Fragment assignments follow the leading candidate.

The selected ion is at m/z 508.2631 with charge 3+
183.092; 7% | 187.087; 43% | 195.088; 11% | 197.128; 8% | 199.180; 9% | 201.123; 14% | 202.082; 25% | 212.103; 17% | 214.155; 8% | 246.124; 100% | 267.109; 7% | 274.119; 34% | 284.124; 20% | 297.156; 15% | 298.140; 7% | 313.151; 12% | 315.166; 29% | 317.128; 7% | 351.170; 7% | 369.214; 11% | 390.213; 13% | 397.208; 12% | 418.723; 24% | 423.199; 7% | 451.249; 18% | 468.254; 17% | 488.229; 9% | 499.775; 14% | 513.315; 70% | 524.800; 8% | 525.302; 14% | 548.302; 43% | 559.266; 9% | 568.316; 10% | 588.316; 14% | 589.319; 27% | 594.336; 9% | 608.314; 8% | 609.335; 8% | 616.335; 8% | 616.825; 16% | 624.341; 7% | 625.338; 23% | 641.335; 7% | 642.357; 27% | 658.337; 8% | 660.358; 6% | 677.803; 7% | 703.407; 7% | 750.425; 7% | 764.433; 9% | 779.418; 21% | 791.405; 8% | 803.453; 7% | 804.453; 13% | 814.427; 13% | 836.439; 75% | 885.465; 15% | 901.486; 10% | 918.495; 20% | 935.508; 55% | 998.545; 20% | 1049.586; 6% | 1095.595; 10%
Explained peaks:
513.32	y4
642.36	y5
779.42	y6
390.21	y6²⁺
836.44	y7
418.72	y7²⁺
935.51	y8
468.25	y8²⁺
524.80	y9²⁺
568.32	y10²⁺
625.34	y11²⁺
274.12	b2
616.34	y11-H2O²⁺
616.83	y11-NH3²⁺
246.12	a2
195.09	internal GH
201.12	internal SI
202.08	internal NS
267.11	internal HE
297.16	internal NSI-H2O
315.17	internal NSI
423.20	internal VGHE
Top hit: SWNSIVGHEPQLR
Assignment confidence: 99%
Share of listed intensity explained: 54%
Bond coverage: 8 of 12
Order taken from the database: S1-W2, P10-R13
Likely co-fragmented peptide: KLPADIAGVVAHGM(ox)K (3+), giving y3 351.17, y4 488.23, b5 525.30, y5 559.27, y6 658.34, y8 814.43, y9 885.47, y10 998.55

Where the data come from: The analysed material came from Chlorobaculum tepidum TLS. The sample: material: whole cell lysate; time: 40 hours post incubation. The peptides result from digestion with trypsin. The technique used to fragment the peptides was HCD.